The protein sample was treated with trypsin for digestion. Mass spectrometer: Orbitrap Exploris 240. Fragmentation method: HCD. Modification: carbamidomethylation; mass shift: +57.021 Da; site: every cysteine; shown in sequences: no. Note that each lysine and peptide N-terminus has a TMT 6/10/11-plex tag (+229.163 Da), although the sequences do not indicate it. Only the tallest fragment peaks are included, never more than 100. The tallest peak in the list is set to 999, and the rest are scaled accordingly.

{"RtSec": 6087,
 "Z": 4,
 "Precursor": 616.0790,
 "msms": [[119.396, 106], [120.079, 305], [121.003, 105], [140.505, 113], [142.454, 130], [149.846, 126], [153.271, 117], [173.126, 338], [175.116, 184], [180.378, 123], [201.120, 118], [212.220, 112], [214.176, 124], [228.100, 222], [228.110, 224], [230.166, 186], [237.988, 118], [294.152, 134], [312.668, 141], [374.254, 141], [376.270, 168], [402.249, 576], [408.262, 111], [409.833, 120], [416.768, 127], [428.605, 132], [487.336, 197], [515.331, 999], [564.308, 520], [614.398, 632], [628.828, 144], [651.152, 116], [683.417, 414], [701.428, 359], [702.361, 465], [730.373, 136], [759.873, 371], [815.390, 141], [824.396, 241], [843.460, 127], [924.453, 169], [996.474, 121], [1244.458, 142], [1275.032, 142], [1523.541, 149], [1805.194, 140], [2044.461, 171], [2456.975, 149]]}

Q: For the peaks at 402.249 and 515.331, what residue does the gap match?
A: The residue mass of leucine or isoleucine (L/I) is 113.084, which matches the gap of 113.082.

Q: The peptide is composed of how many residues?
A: Its length is 19 residues.

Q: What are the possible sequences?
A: ATIVSLEDFEQRLNQAIER
Estimated confidence: 0.99
Also possible: none

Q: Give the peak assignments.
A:
  175.116 y1
  730.373 y6
  843.460 y7
  564.308 y9++
  628.828 y10++
  702.361 y11++
  759.873 y12++
  824.396 y13++
  924.453 y15++
  402.249 b2
  515.331 b3
  614.398 b4
  701.428 b5
  815.390 y13-H2O++
  683.417 b5-H2O
  374.254 a2
  487.336 a3
  173.126 int SL-CO
  201.120 int SL
  120.079 immonium F
  230.166 intact tag

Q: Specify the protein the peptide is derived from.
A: Nuclear distribution protein nudE-like 1 (Ndel1, Q9ERR1), residues 131 to 149.

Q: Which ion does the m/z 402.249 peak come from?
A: That's b2 at m/z 402.249, in other words the first 2 residues (AT), charge 1+.

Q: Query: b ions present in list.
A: b2, b3, b4 and b5.

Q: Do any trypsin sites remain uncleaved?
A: 1, after R12.